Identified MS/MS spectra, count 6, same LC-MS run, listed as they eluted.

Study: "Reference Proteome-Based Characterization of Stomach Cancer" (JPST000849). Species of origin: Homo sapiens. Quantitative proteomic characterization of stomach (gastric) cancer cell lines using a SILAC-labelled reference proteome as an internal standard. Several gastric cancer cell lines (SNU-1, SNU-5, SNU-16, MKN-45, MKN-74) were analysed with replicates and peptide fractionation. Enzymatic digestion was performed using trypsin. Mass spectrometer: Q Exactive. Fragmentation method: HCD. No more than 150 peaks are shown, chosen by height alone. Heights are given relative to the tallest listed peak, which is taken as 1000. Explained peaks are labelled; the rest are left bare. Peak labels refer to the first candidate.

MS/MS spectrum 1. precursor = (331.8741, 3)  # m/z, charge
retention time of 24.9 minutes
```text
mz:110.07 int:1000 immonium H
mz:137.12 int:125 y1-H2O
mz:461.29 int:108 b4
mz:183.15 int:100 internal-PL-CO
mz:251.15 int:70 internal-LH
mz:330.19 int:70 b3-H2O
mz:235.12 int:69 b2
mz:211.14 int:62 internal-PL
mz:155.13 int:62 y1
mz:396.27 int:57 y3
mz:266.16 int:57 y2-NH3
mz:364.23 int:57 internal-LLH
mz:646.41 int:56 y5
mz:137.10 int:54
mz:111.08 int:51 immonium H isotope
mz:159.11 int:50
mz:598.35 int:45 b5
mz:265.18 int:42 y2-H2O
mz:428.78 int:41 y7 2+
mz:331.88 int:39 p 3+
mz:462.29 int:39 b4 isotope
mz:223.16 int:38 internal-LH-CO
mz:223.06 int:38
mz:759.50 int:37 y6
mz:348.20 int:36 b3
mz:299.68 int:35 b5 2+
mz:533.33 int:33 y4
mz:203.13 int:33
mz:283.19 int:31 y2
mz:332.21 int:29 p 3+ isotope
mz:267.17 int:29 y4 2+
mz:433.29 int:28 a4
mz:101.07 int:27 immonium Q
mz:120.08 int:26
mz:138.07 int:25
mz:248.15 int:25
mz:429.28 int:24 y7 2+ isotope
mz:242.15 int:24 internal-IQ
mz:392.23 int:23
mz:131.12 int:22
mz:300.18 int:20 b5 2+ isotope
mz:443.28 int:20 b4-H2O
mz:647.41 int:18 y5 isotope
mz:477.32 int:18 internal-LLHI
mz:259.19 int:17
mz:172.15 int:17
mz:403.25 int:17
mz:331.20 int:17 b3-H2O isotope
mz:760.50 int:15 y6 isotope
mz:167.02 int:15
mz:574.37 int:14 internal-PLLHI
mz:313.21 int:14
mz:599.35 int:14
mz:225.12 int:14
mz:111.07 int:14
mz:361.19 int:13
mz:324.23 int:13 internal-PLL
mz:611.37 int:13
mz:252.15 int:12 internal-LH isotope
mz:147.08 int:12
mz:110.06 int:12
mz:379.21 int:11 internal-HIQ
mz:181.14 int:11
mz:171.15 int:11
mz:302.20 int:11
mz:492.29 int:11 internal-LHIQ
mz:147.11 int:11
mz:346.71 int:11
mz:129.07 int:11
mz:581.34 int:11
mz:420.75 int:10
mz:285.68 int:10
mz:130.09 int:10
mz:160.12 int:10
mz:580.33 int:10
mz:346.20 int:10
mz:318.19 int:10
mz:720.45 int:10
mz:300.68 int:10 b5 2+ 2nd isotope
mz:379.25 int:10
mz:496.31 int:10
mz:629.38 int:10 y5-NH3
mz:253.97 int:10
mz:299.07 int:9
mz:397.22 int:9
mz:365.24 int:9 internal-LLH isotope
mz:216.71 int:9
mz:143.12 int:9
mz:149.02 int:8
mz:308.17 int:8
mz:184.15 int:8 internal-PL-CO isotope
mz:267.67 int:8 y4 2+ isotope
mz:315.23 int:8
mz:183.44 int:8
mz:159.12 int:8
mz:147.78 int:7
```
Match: HPLLHIQK[Label:13C(6)15N(2)]
P(correct): 99%

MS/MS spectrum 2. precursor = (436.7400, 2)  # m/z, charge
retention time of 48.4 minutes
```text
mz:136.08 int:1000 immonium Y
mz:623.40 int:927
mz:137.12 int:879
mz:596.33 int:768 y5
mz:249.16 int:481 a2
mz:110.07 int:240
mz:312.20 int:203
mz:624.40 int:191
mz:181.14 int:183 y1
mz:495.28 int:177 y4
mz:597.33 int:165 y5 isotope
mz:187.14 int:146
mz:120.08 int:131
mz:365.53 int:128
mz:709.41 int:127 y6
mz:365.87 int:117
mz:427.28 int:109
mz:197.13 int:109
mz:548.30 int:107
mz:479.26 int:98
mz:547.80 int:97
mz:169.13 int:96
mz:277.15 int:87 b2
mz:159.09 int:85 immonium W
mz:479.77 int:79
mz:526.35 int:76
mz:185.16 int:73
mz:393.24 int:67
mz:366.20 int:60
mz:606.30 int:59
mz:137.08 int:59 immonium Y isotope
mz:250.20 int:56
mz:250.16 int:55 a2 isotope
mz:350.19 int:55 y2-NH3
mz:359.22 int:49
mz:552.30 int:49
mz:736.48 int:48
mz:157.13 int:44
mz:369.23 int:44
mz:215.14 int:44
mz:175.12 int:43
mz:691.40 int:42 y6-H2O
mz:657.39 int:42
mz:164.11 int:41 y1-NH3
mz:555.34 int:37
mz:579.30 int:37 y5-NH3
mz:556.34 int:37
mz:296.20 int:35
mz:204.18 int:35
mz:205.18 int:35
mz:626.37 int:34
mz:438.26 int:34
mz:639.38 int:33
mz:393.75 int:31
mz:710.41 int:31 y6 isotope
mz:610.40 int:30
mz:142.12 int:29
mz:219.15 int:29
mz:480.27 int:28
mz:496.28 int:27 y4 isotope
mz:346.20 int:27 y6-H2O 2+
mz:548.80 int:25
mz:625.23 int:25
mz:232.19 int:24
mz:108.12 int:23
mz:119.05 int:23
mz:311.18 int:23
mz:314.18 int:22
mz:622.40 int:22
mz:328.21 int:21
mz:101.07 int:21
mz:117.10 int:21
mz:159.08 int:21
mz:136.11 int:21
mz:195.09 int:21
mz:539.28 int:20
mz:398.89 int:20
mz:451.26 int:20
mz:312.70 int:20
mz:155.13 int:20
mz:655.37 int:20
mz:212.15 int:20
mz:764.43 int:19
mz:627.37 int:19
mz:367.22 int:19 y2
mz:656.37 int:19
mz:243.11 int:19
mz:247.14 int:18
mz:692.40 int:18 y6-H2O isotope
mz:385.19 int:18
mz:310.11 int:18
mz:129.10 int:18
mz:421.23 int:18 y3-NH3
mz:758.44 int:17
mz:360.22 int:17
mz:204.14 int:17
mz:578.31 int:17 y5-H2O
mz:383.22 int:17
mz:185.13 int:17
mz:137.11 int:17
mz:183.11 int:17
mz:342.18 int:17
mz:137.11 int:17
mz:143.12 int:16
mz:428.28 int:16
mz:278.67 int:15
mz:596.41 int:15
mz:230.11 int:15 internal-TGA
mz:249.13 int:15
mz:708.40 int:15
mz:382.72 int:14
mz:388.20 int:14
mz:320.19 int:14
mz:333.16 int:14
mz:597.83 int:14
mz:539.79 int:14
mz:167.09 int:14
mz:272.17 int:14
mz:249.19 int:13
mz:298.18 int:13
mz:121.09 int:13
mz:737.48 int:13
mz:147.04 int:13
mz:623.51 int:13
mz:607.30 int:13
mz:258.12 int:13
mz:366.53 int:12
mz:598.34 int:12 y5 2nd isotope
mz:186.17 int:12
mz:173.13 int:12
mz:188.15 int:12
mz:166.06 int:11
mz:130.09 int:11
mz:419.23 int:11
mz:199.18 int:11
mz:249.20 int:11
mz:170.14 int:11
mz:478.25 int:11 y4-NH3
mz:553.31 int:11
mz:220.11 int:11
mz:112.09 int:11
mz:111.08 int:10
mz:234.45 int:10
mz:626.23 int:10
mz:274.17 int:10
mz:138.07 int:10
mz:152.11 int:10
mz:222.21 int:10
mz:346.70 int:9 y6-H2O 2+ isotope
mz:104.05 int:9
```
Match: YLTGAWR[Label:13C(6)]
P(correct): 99%

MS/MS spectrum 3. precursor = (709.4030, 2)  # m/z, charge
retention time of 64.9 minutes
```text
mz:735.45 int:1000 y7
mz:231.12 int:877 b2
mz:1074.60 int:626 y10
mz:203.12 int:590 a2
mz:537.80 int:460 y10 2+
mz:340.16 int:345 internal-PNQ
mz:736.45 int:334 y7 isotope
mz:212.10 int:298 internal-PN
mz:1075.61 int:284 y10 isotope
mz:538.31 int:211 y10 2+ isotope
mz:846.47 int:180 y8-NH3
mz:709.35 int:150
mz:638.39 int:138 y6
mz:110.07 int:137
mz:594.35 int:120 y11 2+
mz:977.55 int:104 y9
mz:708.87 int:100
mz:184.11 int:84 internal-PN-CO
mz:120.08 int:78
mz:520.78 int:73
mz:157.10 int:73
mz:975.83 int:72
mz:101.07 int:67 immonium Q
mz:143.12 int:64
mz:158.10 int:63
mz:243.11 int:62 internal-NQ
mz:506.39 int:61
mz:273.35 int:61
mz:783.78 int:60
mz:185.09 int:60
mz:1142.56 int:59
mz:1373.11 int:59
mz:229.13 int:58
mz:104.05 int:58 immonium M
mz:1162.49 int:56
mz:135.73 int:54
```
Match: MVIPNQPPLTATK[Label:13C(6)15N(2)]
P(correct): 90%

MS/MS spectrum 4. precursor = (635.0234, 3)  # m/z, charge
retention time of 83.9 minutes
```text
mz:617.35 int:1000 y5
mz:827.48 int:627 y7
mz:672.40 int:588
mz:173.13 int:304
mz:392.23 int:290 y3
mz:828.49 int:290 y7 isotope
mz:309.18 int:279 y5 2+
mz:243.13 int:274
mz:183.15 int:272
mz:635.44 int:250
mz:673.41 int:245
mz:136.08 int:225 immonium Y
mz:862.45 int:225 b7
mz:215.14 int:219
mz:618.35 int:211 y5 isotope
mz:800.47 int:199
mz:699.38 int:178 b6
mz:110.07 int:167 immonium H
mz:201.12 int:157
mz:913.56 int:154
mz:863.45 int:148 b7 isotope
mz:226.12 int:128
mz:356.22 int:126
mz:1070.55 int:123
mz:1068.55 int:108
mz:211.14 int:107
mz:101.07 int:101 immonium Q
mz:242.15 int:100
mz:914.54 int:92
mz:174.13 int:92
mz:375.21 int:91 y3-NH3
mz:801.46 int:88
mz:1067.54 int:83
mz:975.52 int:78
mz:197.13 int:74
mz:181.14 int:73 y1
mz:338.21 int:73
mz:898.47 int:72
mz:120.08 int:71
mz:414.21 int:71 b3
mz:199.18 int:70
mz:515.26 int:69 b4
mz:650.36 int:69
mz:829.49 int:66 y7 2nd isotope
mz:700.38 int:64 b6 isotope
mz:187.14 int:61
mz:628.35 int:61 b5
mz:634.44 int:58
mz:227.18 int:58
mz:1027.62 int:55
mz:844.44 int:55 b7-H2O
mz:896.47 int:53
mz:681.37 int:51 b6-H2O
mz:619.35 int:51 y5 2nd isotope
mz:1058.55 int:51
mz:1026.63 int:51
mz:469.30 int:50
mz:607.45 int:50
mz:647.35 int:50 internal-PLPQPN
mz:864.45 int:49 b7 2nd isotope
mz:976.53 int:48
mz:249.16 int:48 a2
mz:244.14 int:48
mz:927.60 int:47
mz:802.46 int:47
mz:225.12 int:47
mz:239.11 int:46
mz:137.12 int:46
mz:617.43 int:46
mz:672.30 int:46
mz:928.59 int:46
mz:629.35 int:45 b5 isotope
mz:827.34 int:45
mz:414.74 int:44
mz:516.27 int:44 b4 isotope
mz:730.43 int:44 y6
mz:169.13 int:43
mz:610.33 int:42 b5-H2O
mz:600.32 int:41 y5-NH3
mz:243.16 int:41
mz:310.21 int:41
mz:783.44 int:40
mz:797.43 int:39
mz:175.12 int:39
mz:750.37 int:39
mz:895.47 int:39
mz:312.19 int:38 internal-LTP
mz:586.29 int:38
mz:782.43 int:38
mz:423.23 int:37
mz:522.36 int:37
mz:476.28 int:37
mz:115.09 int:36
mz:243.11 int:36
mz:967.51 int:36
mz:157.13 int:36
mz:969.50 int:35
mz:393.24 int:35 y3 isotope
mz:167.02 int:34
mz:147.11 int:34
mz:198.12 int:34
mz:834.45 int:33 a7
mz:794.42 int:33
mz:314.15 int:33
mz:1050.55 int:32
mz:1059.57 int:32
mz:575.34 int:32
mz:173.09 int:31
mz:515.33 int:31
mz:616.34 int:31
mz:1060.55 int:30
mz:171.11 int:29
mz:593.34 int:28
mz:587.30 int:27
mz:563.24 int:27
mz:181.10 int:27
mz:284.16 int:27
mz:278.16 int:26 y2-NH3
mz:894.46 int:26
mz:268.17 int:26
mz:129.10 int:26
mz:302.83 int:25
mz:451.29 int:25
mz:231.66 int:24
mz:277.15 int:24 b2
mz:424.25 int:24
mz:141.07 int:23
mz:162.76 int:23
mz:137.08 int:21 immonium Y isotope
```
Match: IYHTIAYLTPLPQPNR[Label:13C(6)]
P(correct): 99%

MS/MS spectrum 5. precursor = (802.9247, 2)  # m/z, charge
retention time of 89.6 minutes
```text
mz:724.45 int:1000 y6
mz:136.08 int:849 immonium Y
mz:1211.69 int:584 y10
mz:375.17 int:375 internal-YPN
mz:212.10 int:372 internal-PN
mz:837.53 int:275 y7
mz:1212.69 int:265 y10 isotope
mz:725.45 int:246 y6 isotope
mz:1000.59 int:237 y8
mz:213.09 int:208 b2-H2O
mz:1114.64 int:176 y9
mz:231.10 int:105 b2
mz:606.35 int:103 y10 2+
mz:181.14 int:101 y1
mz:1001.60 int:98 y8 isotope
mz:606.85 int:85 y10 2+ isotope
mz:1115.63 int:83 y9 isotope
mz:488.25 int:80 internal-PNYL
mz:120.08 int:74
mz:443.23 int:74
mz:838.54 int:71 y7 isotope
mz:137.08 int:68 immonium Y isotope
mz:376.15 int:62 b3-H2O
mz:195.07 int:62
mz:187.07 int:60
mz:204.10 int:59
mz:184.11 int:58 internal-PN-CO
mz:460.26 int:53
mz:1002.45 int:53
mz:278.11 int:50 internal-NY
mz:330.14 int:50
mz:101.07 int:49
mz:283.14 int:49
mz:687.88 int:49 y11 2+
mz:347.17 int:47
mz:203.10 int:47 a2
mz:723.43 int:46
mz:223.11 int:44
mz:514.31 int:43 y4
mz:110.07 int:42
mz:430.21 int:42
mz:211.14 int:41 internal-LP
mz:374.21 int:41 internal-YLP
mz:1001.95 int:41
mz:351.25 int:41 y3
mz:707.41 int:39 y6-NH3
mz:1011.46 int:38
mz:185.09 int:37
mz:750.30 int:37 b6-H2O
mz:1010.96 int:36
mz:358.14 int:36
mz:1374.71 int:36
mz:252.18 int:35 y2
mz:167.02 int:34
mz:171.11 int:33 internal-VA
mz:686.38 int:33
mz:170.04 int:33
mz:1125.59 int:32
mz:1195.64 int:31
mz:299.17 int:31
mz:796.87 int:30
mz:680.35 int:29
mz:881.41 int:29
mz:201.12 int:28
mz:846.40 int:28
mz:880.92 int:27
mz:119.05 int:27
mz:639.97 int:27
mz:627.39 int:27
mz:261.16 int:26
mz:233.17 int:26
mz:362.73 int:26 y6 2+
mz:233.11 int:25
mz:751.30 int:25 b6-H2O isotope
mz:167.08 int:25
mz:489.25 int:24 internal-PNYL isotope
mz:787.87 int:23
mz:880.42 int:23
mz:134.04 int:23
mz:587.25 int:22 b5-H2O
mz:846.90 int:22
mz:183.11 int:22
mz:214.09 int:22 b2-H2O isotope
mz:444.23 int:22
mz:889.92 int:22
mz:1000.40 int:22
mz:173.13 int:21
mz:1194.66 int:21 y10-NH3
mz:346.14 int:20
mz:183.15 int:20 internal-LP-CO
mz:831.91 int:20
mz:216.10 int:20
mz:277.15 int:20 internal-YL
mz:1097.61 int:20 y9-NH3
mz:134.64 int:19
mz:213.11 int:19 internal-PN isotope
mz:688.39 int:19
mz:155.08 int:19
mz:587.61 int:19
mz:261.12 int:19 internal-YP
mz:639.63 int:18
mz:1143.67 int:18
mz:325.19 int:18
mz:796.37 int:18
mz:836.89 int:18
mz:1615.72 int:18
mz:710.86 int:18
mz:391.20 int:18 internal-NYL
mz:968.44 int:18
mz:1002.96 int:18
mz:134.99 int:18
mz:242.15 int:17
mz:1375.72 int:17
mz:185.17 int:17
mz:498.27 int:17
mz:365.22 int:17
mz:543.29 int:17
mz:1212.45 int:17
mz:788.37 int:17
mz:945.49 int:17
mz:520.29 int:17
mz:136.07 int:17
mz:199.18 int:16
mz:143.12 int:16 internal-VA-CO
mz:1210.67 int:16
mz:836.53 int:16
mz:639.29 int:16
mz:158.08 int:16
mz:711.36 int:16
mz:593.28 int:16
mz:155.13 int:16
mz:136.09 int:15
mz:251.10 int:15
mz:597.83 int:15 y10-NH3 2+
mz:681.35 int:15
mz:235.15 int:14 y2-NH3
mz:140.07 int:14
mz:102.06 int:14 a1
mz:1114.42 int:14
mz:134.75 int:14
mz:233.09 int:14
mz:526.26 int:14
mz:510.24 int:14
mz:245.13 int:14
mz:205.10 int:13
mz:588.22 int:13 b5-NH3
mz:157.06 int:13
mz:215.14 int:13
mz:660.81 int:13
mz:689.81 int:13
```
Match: ETYPNYLPLYVAR[Label:13C(6)]
P(correct): 99%

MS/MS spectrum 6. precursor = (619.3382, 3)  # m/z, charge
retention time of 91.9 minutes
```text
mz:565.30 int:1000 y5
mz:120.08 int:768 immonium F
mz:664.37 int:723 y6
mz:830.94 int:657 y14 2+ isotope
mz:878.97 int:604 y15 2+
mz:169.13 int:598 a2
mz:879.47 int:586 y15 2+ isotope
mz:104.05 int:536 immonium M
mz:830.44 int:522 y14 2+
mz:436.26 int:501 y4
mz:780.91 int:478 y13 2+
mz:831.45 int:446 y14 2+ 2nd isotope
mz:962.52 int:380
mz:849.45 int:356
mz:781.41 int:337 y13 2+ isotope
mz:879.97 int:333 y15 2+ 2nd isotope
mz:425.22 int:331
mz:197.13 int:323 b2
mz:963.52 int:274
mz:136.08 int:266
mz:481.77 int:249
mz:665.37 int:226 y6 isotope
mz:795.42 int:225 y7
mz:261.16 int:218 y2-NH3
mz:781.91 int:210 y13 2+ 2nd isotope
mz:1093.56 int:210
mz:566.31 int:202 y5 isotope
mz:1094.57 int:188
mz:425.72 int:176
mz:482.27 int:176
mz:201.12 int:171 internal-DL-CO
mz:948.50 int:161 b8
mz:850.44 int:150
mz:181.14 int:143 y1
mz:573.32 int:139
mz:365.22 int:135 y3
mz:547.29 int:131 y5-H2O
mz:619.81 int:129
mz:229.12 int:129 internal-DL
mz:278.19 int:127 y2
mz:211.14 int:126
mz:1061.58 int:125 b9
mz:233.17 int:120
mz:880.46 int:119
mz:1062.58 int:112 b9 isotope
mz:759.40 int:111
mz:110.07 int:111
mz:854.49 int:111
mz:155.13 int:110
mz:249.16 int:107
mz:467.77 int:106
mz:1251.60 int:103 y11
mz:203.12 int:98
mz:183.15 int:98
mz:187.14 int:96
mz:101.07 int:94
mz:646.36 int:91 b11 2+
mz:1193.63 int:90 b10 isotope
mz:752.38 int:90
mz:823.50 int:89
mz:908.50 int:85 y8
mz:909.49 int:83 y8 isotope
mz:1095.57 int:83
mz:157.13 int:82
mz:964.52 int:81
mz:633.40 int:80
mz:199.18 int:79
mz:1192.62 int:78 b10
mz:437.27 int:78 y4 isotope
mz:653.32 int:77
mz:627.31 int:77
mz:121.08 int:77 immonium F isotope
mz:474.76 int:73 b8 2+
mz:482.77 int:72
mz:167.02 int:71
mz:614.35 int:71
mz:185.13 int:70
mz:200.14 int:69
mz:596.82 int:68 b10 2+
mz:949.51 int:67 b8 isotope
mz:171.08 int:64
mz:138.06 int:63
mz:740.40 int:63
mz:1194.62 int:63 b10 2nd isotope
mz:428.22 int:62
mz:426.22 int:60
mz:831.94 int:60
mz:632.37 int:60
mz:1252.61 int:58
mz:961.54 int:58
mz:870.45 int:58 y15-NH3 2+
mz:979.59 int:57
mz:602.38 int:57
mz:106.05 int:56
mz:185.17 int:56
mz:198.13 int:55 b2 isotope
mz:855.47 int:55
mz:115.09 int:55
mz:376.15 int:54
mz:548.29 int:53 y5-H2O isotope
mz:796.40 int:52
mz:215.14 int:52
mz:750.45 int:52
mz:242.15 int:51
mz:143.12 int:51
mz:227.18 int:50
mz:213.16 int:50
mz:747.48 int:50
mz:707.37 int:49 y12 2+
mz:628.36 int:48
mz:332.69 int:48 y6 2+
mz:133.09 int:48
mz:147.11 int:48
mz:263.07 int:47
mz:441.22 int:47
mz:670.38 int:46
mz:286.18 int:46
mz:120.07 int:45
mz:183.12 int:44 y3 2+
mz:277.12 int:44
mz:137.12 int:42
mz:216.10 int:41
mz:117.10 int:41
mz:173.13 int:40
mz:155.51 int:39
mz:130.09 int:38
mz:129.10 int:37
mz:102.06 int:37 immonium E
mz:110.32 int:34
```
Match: VPVFR[Label:13C(6)]PMDLMVEASPR[Label:13C(6)]
P(correct): 99%